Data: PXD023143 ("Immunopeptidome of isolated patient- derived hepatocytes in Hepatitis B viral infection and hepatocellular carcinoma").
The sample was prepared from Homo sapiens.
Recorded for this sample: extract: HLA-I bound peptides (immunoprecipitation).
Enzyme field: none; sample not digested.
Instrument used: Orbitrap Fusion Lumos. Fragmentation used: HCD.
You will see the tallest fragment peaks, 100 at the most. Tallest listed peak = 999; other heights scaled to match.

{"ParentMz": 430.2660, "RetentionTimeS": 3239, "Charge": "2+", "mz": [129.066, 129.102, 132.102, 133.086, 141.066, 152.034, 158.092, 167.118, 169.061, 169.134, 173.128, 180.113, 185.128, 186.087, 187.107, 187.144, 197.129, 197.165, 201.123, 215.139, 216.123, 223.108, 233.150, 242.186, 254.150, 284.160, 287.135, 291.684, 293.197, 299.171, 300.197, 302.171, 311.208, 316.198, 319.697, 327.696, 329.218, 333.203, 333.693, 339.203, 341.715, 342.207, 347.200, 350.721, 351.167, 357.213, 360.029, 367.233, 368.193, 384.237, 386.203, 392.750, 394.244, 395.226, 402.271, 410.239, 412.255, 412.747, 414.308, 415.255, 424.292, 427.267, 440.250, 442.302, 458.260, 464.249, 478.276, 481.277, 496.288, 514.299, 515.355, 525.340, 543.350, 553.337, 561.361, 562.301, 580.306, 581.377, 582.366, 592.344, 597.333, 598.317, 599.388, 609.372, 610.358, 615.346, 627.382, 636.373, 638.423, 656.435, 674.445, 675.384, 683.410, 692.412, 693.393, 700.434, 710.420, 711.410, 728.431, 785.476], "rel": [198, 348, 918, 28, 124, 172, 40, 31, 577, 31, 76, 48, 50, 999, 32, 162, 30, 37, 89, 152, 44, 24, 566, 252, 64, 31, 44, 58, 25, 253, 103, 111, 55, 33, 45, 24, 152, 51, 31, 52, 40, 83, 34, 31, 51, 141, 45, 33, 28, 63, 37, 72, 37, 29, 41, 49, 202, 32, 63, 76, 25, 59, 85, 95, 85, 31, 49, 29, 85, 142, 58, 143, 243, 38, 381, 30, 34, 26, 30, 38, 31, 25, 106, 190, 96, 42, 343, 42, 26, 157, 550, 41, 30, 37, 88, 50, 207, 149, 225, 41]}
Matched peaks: y1 132.102, y2 233.150, y5 561.361, y6 674.445, b2 186.087, b3 299.171, b4 427.267, b5 514.299, b6 627.382, b7 728.431, y2-H2O 215.139, y4-H2O 415.255, y5-H2O 543.350, y6-H2O 656.435, y7-NH3 785.476, y7-H2O++ 392.750, b2-NH3 169.061, b4-NH3 410.239, b5-H2O 496.288, b6-H2O 609.372, b6-NH3 610.358, b7-H2O 710.420, b7-NH3 711.410, a2 158.092, a6 599.388, a7 700.434, int(SL-CO) 173.128, int(SL) 201.123, int(LK) 242.186, int(SLT-H2O) 284.160, int(SLT) 302.171, int(LKS-H2O) 311.208, int(LKS) 329.218, int(LKSL) 442.302
Likeliest peptide: GQLKSLTI
Estimated confidence: 99%
Modifications: none
Chemical formula: C38H70N10O12
Calculated monoisotopic mass: 858.5175 Da
Precursor error: -0.0 ppm
Bond coverage: 6 of 7
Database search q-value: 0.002
Source protein: DnaJ homolog subfamily B member 6 (DNAJB6, O75190)
Position in protein: 222-229
Organism: Homo sapiens
Residues whose order the peaks leave open: G1-Q2